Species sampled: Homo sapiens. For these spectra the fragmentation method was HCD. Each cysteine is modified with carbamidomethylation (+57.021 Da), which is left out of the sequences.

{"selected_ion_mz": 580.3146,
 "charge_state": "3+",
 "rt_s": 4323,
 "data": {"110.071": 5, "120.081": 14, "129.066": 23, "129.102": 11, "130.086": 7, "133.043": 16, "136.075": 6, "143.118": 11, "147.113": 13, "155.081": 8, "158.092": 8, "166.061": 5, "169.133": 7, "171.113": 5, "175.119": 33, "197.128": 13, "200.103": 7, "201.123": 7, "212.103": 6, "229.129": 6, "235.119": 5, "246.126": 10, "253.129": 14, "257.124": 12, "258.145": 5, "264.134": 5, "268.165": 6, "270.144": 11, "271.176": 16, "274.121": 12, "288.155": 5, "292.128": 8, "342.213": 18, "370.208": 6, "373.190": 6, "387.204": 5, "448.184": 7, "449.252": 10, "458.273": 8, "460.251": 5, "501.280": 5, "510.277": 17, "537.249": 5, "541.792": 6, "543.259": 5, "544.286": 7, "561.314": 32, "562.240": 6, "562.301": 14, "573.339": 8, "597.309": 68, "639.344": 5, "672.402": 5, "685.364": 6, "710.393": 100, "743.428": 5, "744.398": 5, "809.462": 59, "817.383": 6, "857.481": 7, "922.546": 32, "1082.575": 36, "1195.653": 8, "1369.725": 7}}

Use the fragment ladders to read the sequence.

Given a precursor m/z of 580.3146 and a charge of 3+, the neutral mass equals 1737.922 Da.

The y ladder begins at 19.018 (water plus a proton) and is read from the C-terminus:
y2 253.129: +234.111 = a gap that could be A + Y, or F + S, or H + P
y4 510.277: +257.148 = a gap that could be E + K, or R + T
y5 597.309: +87.032 = S
y6 710.393: +113.084 = L/I
y7 809.462: +99.069 = V
y8 922.546: +113.084 = L/I
y9 1082.575: +160.029 = C(+57.02)
y10 1195.653: +113.078 = L/I
y12 1369.725: +174.072 = maybe S + S
From the last y ion up to MH+: 369.20 = residues not identified by this step

b ladder as read from the N-terminus, with a proton (1.007) as the base:
b 129.066: +128.059 = a gap that could be Q, or A + G
b 200.103: +71.037 = A
b 257.124: +57.021 = G
b 370.208: +113.084 = L/I
b 817.383: +447.175 = residues not identified by this step

Partial sequence: <gap 128.059>AGL<gap 174.072>LCLVLS<gap 257.148><gap 234.111>. Leu and Ile weigh the same, so both are written L.

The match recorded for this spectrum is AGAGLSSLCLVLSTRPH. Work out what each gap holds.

The gap of 128.059 is AG, calculated 128.059.
The gap of 174.072 is SS, calculated 174.064.
The gap of 257.148 is TR, calculated 257.149.
The gap of 234.111 is PH, calculated 234.112.
The peptide's calculated mass is 1737.920 Da.

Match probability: 0.99
Peaks accounted for: imm H (110.071), b2 (129.066), imm C(cam) (133.043), int GL-CO (143.118), int GL (171.113), b3 (200.103), int LS (201.123), a4 (229.129), y2-H2O (235.119), int LC-CO (246.126), y2 (253.129), b4 (257.124), int GLS (258.145), int LSS-H2O (270.144), int LC (274.121), int LSS (288.155), a5 (342.213), b5 (370.208), int CLV (373.190), int LCL (387.204), int SSLC (448.184), int LSTR (458.273), y4 (510.277), y9++ (541.792), y5 (597.309), b8-H2O (639.344), y12++ (685.364), y6 (710.393), y7 (809.462), b9 (817.383), y8 (922.546), y9 (1082.575), y10 (1195.653), y12 (1369.725)